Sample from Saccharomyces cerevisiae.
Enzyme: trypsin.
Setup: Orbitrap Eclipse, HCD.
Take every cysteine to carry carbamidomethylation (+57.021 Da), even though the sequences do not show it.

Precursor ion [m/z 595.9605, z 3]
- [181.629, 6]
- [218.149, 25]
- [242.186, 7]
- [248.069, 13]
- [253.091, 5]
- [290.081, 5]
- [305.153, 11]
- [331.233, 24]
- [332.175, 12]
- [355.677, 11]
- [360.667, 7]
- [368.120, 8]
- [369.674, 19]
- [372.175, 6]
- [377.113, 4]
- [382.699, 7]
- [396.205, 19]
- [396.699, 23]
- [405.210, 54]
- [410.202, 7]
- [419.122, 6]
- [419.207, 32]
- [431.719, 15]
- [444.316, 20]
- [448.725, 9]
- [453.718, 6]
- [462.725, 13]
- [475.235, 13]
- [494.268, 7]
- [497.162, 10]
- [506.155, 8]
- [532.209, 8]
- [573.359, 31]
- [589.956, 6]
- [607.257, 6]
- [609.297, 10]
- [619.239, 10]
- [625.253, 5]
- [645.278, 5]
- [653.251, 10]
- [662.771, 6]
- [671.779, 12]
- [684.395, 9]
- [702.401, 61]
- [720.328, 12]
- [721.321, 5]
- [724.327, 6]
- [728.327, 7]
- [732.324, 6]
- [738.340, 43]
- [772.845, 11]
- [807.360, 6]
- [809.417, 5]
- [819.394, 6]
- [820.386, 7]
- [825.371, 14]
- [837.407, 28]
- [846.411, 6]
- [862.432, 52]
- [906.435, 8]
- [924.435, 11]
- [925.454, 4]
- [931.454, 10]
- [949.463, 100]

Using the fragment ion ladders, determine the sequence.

Precursor m/z = 595.9605, charge = 3+, neutral mass = 1784.860 Da.

y ladder, starting at 19.018 for water plus a proton, read from the C-terminus:
y2 218.149: +199.131 = a gap that fits A + K (order open)
y3 331.233: +113.084 = L/I
y4 444.316: +113.083 = L/I
y5 573.359: +129.043 = E
y6 702.401: +129.042 = E
y7 862.432: +160.031 = C(+57.02)
y8 949.463: +87.031 = S
From the last y ion to the whole peptide (MH+): 836.40 = residues left unassigned

In the b series, reading runs from the N-terminus and begins at a proton (1.007):
b2 242.186: +241.179 = a gap that fits K + L/I (order open)
b4 494.268: +252.082 = a gap that fits D + H (order open)
b5 609.297: +115.029 = D
b6 738.340: +129.043 = E
b7 837.407: +99.067 = V
b8 924.435: +87.028 = S

Putting the steps together: <241.179><252.082>DEVSCEELL<199.131>. This is not a full sequence. L stands for leucine or isoleucine, which have the same mass.

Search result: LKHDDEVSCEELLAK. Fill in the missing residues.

Gap 241.179 -> LK (241.179)
Gap 252.082 -> HD (252.086)
Gap 199.131 -> AK (199.132)
Total: 1784.861 Da calculated, 1784.860 Da from the precursor.

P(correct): 0.99
Peak assignments: 218.149 (y2) | 242.186 (b2) | 248.069 (SC internal) | 253.091 (HD internal) | 290.081 (CE internal) | 305.153 (b5(2+)) | 331.233 (y3) | 360.667 (b6-18(2+)) | 368.120 (HDD internal) | 369.674 (b6(2+)) | 372.175 (EEL internal) | 377.113 (SCE internal) | 410.202 (b7-18(2+)) | 419.122 (CEE internal) | 419.207 (b7(2+)) | 431.719 (y7(2+)) | 444.316 (y4) | 453.718 (b8-18(2+)) | 462.725 (b8(2+)) | 475.235 (y8(2+)) | 494.268 (b4) | 497.162 (HDDE internal) | 506.155 (SCEE internal) | 532.209 (CEEL internal) | 573.359 (y5) | 589.956 (precursor-18(3+)) | 607.257 (b10(2+)) | 609.297 (b5) | 662.771 (b11-18(2+)) | 671.779 (b11(2+)) | 684.395 (y6-18) | 702.401 (y6) | 720.328 (b6-18) | 728.327 (b12(2+)) | 738.340 (b6) | 772.845 (y13(2+)) | 809.417 (a7) | 819.394 (b7-18) | 820.386 (b14(2+)) | 837.407 (b7) | 862.432 (y7) | 906.435 (b8-18) | 924.435 (b8) | 931.454 (y8-18) | 949.463 (y8)